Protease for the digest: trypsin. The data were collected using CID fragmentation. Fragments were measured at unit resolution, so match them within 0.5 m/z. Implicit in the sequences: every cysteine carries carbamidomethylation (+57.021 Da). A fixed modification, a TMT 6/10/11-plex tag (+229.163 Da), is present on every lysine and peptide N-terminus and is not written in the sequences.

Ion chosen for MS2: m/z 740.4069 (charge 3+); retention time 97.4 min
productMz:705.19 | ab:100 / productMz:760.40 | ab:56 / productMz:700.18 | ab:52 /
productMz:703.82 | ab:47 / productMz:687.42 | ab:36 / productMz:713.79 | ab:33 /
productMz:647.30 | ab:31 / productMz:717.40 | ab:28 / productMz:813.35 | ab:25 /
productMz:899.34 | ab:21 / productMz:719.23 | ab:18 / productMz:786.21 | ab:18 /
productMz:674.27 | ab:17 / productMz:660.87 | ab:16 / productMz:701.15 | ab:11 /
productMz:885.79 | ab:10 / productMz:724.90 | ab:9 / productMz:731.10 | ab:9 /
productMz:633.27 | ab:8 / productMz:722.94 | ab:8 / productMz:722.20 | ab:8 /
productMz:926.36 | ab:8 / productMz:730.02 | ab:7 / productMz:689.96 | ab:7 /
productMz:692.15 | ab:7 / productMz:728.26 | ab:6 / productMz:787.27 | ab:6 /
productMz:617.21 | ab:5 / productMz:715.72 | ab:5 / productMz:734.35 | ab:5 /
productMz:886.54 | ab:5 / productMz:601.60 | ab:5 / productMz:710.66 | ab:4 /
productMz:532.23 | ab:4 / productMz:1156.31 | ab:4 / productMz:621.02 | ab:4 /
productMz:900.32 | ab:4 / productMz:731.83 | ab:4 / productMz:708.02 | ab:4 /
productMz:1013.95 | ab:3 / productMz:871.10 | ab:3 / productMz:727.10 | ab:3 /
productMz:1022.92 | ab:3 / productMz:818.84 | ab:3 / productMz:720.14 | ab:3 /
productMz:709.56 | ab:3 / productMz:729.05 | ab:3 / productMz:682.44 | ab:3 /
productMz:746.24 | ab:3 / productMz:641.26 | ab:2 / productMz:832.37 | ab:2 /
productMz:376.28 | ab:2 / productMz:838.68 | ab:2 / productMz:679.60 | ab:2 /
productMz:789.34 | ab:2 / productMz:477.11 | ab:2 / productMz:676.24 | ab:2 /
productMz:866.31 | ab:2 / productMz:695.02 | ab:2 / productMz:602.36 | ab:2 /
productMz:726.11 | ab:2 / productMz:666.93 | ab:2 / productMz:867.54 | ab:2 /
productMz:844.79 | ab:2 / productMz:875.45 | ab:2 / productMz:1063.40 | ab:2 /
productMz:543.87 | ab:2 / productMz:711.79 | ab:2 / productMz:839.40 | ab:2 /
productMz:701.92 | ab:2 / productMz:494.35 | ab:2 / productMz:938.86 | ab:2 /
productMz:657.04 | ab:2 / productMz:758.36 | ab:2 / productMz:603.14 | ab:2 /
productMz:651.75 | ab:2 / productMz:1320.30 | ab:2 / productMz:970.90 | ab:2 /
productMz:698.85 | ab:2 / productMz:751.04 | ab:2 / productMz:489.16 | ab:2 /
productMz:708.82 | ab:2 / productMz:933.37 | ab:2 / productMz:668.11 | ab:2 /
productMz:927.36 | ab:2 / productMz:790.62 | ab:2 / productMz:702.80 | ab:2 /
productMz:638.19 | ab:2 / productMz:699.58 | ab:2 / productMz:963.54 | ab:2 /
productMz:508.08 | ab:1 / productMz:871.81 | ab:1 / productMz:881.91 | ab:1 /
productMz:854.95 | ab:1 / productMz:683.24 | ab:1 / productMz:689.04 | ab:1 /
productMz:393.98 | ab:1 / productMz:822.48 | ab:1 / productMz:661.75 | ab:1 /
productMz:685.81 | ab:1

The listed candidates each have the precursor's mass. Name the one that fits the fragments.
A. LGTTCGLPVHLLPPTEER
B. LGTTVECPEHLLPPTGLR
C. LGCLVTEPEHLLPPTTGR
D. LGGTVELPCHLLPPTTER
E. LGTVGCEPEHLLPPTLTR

D, LGGTVELPCHLLPPTTER. Matches (b and y ions) = 9 for A, 9 for B, 6 for C, 19 for D and 5 for E.

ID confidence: 99%
Matched peaks:
- 700.18: y6
- 813.35: y7
- 926.36: y8
- 1063.40: y9
- 532.23: y9++
- 660.87: y11++
- 717.40: y12++
- 786.21: b6
- 899.34: b7
- 647.30: b10++
- 703.82: b11++
- 760.40: b12++
- 1022.92: b17++
- 701.15: y6 isotope
- 787.27: b6 isotope
- 900.32: b7 isotope
- 927.36: y8 isotope